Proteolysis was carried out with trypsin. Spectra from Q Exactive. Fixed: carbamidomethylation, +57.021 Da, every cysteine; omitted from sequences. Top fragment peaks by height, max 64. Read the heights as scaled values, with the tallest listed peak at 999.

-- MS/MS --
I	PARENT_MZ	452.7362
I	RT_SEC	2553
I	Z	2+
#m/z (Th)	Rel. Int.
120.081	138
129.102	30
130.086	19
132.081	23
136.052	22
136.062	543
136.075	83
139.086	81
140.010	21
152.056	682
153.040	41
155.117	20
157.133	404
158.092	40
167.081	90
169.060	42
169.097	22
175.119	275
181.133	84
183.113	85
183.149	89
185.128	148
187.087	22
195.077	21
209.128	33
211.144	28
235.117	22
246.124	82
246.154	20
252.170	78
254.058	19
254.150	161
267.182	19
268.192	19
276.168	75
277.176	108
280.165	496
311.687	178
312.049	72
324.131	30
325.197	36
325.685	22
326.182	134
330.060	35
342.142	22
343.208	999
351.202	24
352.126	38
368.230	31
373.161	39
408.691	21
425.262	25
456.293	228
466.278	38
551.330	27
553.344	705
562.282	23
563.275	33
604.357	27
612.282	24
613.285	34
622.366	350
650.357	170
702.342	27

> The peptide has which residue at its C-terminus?
R, arginine.

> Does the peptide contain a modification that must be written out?
Yes. Modification entry: phosphorylation on S3.

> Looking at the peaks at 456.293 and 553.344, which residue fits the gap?
Observed 97.051, residue mass 97.053, matched to proline (P).

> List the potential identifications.
ALS(ph)PLPAR
Est. probability: 99%

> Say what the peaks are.
175.119,y1
246.154,y2
343.208,y3
456.293,y4
553.344,y5
277.176,y5^2+
185.128,b2
352.126,b3
158.092,y1-NH3
325.197,y3-H2O
326.182,y3-NH3
622.366,y6-H3PO4
311.687,y6-H3PO4^2+
368.230,y7-H3PO4^2+
254.150,b3-H3PO4
351.202,b4-H3PO4
157.133,a2
324.131,a3
169.097,int. PA
183.149,int. PL-CO
211.144,int. PL

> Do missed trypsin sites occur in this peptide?
There are none.

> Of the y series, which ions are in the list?
y1, y2, y3, y4 and y5.